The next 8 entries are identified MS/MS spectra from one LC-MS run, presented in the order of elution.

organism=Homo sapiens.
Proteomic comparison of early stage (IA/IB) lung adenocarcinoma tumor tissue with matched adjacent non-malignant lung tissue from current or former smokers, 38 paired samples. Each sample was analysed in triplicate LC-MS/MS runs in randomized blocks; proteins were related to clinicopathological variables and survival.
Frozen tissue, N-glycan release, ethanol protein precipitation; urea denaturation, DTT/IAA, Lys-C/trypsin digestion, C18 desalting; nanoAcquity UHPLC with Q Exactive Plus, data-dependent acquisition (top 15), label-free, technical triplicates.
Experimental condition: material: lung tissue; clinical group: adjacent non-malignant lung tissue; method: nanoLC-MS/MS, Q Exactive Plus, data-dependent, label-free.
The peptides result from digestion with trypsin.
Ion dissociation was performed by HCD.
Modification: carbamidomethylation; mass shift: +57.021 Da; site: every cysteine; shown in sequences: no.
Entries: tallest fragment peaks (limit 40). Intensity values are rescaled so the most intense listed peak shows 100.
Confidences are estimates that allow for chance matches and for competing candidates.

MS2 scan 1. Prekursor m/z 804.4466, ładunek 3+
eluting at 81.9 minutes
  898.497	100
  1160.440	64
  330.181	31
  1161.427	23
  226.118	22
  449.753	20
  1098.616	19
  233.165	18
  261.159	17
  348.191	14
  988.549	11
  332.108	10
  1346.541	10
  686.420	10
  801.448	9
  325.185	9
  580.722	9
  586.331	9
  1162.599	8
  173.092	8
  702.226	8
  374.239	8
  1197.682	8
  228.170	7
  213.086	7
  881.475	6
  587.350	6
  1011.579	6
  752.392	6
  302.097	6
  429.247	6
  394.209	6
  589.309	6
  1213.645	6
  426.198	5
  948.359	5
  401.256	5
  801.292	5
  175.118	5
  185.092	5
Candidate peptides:
  VKTPSFGISAPQVSIPDVNVNLK as its M+1 isotope (fairly confident)
Elemental formula: C109H180N28O33
Protein's organism: Homo sapiens
Assignments:
  898.497	100 = y8
  1160.440	64 = n/a
  330.181	31 = n/a
  1161.427	23 = n/a
  226.118	22 = n/a
  449.753	20 = y8 2+
  1098.616	19 = y10
  233.165	18 = n/a
  261.159	17 = n/a
  348.191	14 = n/a
  988.549	11 = b10
  332.108	10 = n/a
  1346.541	10 = n/a
  686.420	10 = y6
  801.448	9 = y7
  325.185	9 = internal PQV
  580.722	9 = n/a
  586.331	9 = n/a
  1162.599	8 = n/a
  173.092	8 = n/a
  702.226	8 = n/a
  374.239	8 = y3
  1197.682	8 = y11
  228.170	7 = b2
  213.086	7 = n/a
  881.475	6 = y8-NH3
  587.350	6 = y5
  1011.579	6 = y9
  752.392	6 = n/a
  302.097	6 = n/a
  429.247	6 = n/a
  394.209	6 = n/a
  589.309	6 = n/a
  1213.645	6 = b12
  426.198	5 = internal PDVN
  948.359	5 = n/a
  401.256	5 = n/a
  801.292	5 = n/a
  175.118	5 = n/a
  185.092	5 = n/a

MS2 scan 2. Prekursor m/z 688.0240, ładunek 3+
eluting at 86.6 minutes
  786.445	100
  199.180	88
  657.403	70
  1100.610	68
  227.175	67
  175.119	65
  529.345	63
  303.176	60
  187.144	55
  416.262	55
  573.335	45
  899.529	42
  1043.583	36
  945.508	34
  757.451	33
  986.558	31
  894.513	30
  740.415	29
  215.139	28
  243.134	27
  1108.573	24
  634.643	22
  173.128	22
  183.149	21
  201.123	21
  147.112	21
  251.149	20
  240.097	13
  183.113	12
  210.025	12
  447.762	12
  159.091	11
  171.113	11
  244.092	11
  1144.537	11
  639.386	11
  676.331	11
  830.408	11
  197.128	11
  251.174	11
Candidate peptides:
  LLFSEDQQGGSLEQLLQR as its M+1 isotope (fairly confident)
Elemental formula: C89H145N25O31
Protein's organism: Homo sapiens
Assignments:
  786.445	100 = y6
  199.180	88 = a2
  657.403	70 = y5
  1100.610	68 = y10
  227.175	67 = b2
  175.119	65 = y1
  529.345	63 = y4
  303.176	60 = y2
  187.144	55 = n/a
  416.262	55 = y3
  573.335	45 = n/a
  899.529	42 = y7
  1043.583	36 = y9
  945.508	34 = n/a
  757.451	33 = n/a
  986.558	31 = y8
  894.513	30 = n/a
  740.415	29 = n/a
  215.139	28 = internal LE-CO
  243.134	27 = internal LE
  1108.573	24 = n/a
  634.643	22 = n/a
  173.128	22 = internal SL-CO
  183.149	21 = n/a
  201.123	21 = internal SL
  147.112	21 = n/a
  251.149	20 = n/a
  240.097	13 = n/a
  183.113	12 = internal SL-H2O
  210.025	12 = n/a
  447.762	12 = n/a
  159.091	11 = n/a
  171.113	11 = n/a
  244.092	11 = internal DQ
  1144.537	11 = n/a
  639.386	11 = n/a
  676.331	11 = n/a
  830.408	11 = n/a
  197.128	11 = n/a
  251.174	11 = n/a

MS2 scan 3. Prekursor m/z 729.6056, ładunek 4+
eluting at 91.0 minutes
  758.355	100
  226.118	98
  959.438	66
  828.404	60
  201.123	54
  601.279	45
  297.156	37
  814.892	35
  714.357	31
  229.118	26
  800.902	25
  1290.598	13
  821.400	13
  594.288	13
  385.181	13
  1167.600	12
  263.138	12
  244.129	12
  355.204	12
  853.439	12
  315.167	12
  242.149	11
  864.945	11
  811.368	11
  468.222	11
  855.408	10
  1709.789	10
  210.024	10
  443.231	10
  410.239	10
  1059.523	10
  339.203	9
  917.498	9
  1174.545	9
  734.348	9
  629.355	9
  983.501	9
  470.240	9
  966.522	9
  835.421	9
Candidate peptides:
  VEPQLAEDQPVHGDLDLVMNLMDAHK as its M+1 isotope (fairly confident)
Elemental formula: C125H200N34O42S2
Protein's organism: Homo sapiens
Assignments:
  758.355	100 = b14 2+
  226.118	98 = internal PQ
  959.438	66 = y8
  828.404	60 = y7
  201.123	54 = a2
  601.279	45 = y5
  297.156	37 = n/a
  814.892	35 = b15 2+
  714.357	31 = y6
  229.118	26 = b2
  800.902	25 = n/a
  1290.598	13 = n/a
  821.400	13 = n/a
  594.288	13 = n/a
  385.181	13 = n/a
  1167.600	12 = n/a
  263.138	12 = n/a
  244.129	12 = n/a
  355.204	12 = y3
  853.439	12 = n/a
  315.167	12 = n/a
  242.149	11 = internal QL
  864.945	11 = n/a
  811.368	11 = y7-NH3
  468.222	11 = n/a
  855.408	10 = n/a
  1709.789	10 = n/a
  210.024	10 = n/a
  443.231	10 = n/a
  410.239	10 = internal PQLA
  1059.523	10 = n/a
  339.203	9 = internal PQL
  917.498	9 = n/a
  1174.545	9 = y21 2+
  734.348	9 = n/a
  629.355	9 = n/a
  983.501	9 = n/a
  470.240	9 = y4
  966.522	9 = n/a
  835.421	9 = n/a

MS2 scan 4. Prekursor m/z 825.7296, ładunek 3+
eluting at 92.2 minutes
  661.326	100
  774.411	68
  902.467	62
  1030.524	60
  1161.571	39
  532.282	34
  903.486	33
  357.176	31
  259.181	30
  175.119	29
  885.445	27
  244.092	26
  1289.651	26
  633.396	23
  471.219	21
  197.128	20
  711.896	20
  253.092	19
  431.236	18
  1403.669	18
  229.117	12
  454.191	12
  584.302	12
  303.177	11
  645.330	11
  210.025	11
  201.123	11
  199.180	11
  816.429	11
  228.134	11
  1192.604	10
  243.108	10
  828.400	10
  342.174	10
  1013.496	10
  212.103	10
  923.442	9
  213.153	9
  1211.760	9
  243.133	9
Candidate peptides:
  INNEIDQLMNQMQQIETQQR as its M+1 isotope (fairly confident)
Elemental formula: C100H168N32O37S2
Protein's organism: Homo sapiens
Assignments:
  661.326	100 = y5
  774.411	68 = y6
  902.467	62 = y7
  1030.524	60 = y8
  1161.571	39 = y9
  532.282	34 = y4
  903.486	33 = n/a
  357.176	31 = internal NEI
  259.181	30 = n/a
  175.119	29 = y1
  885.445	27 = y7-NH3
  244.092	26 = internal NE
  1289.651	26 = n/a
  633.396	23 = n/a
  471.219	21 = b4
  197.128	20 = n/a
  711.896	20 = n/a
  253.092	19 = n/a
  431.236	18 = y3
  1403.669	18 = y11
  229.117	12 = internal ID
  454.191	12 = b4-NH3
  584.302	12 = b5
  303.177	11 = y2
  645.330	11 = n/a
  210.025	11 = n/a
  201.123	11 = internal ID-CO
  199.180	11 = n/a
  816.429	11 = n/a
  228.134	11 = b2
  1192.604	10 = n/a
  243.108	10 = internal NQ
  828.400	10 = n/a
  342.174	10 = b3
  1013.496	10 = y8-NH3
  212.103	10 = n/a
  923.442	9 = b8-NH3
  213.153	9 = n/a
  1211.760	9 = n/a
  243.133	9 = internal EI

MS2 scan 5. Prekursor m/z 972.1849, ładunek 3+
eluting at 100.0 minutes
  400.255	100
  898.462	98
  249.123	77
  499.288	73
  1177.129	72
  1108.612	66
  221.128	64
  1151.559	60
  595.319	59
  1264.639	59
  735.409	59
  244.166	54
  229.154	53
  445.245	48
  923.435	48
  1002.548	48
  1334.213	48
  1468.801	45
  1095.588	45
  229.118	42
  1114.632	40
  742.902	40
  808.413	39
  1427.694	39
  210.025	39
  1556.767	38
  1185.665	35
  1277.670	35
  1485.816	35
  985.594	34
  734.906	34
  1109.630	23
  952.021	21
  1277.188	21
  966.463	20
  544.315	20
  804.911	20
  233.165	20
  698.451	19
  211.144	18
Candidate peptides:
  TFLTVYWTPERVELAPLPSWQPVGK (fairly confident)
Elemental formula: C140H208N32O36
Precursor error: -3.4 ppm
Protein's organism: Homo sapiens
Assignments:
  400.255	100 = y4
  898.462	98 = n/a
  249.123	77 = b2
  499.288	73 = n/a
  1177.129	72 = y20 2+
  1108.612	66 = y10
  221.128	64 = a2
  1151.559	60 = n/a
  595.319	59 = n/a
  1264.639	59 = n/a
  735.409	59 = n/a
  244.166	54 = n/a
  229.154	53 = n/a
  445.245	48 = b4-H2O
  923.435	48 = n/a
  1002.548	48 = y18 2+
  1334.213	48 = n/a
  1468.801	45 = n/a
  1095.588	45 = y19 2+
  229.118	42 = n/a
  1114.632	40 = n/a
  742.902	40 = n/a
  808.413	39 = n/a
  1427.694	39 = n/a
  210.025	39 = n/a
  1556.767	38 = n/a
  1185.665	35 = n/a
  1277.670	35 = n/a
  1485.816	35 = n/a
  985.594	34 = n/a
  734.906	34 = n/a
  1109.630	23 = n/a
  952.021	21 = y17 2+
  1277.188	21 = y22 2+
  966.463	20 = n/a
  544.315	20 = b5-H2O
  804.911	20 = n/a
  233.165	20 = n/a
  698.451	19 = n/a
  211.144	18 = n/a
Looks chimeric with: LFQEYLDIDQMIFNR/2 at m/z 972.98, with y6 808.413, y7 923.435, y10 1264.639, y11 1427.694

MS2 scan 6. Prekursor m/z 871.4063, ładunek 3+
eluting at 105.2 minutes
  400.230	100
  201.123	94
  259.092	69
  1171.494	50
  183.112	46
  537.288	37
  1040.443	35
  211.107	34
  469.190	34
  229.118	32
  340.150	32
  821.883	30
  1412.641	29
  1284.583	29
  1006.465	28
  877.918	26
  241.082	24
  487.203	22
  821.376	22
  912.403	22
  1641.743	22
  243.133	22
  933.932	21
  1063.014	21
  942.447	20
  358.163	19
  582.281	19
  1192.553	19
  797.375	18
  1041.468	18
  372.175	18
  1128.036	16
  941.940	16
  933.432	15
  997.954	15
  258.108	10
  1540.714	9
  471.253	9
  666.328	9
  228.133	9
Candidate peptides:
  EVEELEQLTQQLMQDMEHPQR as its M+1 isotope (fairly confident)
Elemental formula: C108H175N31O40S2
Protein's organism: Homo sapiens
Assignments:
  400.230	100 = y3
  201.123	94 = a2
  259.092	69 = internal EE
  1171.494	50 = y9
  183.112	46 = n/a
  537.288	37 = y4
  1040.443	35 = y8
  211.107	34 = b2-H2O
  469.190	34 = b4-H2O
  229.118	32 = b2
  340.150	32 = b3-H2O
  821.883	30 = y13 2+ M+1
  1412.641	29 = y11
  1284.583	29 = y10
  1006.465	28 = y16 2+
  877.918	26 = y14 2+
  241.082	24 = internal EE-H2O
  487.203	22 = b4
  821.376	22 = y13 2+
  912.403	22 = y7
  1641.743	22 = y13
  243.133	22 = internal EL
  933.932	21 = y15-NH3 2+ M+1
  1063.014	21 = y17 2+
  942.447	20 = y15 2+ M+1
  358.163	19 = b3
  582.281	19 = b5-H2O
  1192.553	19 = n/a
  797.375	18 = y6
  1041.468	18 = n/a
  372.175	18 = internal EEL
  1128.036	16 = n/a
  941.940	16 = y15 2+
  933.432	15 = y15-NH3 2+
  997.954	15 = y16-NH3 2+
  258.108	10 = internal EQ
  1540.714	9 = y12
  471.253	9 = internal QLTQ
  666.328	9 = y5
  228.133	9 = n/a

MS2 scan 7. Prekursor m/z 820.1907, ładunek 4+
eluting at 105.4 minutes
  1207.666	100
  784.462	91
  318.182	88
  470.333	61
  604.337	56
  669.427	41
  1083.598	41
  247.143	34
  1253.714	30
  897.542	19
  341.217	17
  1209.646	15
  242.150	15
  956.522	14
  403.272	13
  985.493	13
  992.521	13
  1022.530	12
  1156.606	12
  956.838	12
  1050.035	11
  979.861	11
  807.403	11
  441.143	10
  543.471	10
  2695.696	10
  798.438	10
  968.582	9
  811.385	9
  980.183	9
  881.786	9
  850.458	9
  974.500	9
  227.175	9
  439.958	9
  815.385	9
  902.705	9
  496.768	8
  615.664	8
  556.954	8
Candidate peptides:
  VLQAGSSRPWQEVLKDMVGLDALDAQPLLK (fairly confident)
Elemental formula: C146H241N39O44S
Precursor error: -6.2 ppm
Protein's organism: Homo sapiens
Assignments:
  1207.666	100 = n/a
  784.462	91 = y7
  318.182	88 = n/a
  470.333	61 = y4
  604.337	56 = n/a
  669.427	41 = y6
  1083.598	41 = y10
  247.143	34 = n/a
  1253.714	30 = y12
  897.542	19 = y8
  341.217	17 = b3
  1209.646	15 = n/a
  242.150	15 = n/a
  956.522	14 = n/a
  403.272	13 = n/a
  985.493	13 = n/a
  992.521	13 = n/a
  1022.530	12 = y28 3+
  1156.606	12 = n/a
  956.838	12 = n/a
  1050.035	11 = n/a
  979.861	11 = y27 3+
  807.403	11 = n/a
  441.143	10 = n/a
  543.471	10 = n/a
  2695.696	10 = n/a
  798.438	10 = n/a
  968.582	9 = y9
  811.385	9 = n/a
  980.183	9 = n/a
  881.786	9 = n/a
  850.458	9 = n/a
  974.500	9 = n/a
  227.175	9 = n/a
  439.958	9 = n/a
  815.385	9 = n/a
  902.705	9 = n/a
  496.768	8 = n/a
  615.664	8 = n/a
  556.954	8 = n/a

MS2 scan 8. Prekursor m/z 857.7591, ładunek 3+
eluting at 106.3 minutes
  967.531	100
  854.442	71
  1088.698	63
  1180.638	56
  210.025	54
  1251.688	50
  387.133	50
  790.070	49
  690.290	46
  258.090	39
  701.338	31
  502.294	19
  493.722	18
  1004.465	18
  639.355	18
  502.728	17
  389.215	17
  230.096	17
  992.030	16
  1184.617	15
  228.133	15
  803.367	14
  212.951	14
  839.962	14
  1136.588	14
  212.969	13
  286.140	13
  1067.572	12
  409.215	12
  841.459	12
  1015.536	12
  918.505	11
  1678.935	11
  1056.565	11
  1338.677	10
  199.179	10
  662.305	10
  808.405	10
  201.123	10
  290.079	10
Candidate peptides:
  MAPCEFGVLN(deam)SLANVLSQHLNQK (confident)
Elemental formula: C111H179N31O35S2
Precursor error: -2.6 ppm
Protein's organism: Homo sapiens
Assignments:
  967.531	100 = y8
  854.442	71 = y7
  1088.698	63 = n/a
  1180.638	56 = y10
  210.025	54 = n/a
  1251.688	50 = y11
  387.133	50 = internal PCE
  790.070	49 = n/a
  690.290	46 = internal PCEFGV
  258.090	39 = n/a
  701.338	31 = n/a
  502.294	19 = y4
  493.722	18 = n/a
  1004.465	18 = n/a
  639.355	18 = y5
  502.728	17 = n/a
  389.215	17 = y3
  230.096	17 = n/a
  992.030	16 = y18 2+
  1184.617	15 = n/a
  228.133	15 = n/a
  803.367	14 = n/a
  212.951	14 = n/a
  839.962	14 = n/a
  1136.588	14 = y20 2+
  212.969	13 = n/a
  286.140	13 = n/a
  1067.572	12 = n/a
  409.215	12 = n/a
  841.459	12 = n/a
  1015.536	12 = n/a
  918.505	11 = y17 2+
  1678.935	11 = n/a
  1056.565	11 = y19 2+
  1338.677	10 = n/a
  199.179	10 = n/a
  662.305	10 = n/a
  808.405	10 = n/a
  201.123	10 = n/a
  290.079	10 = n/a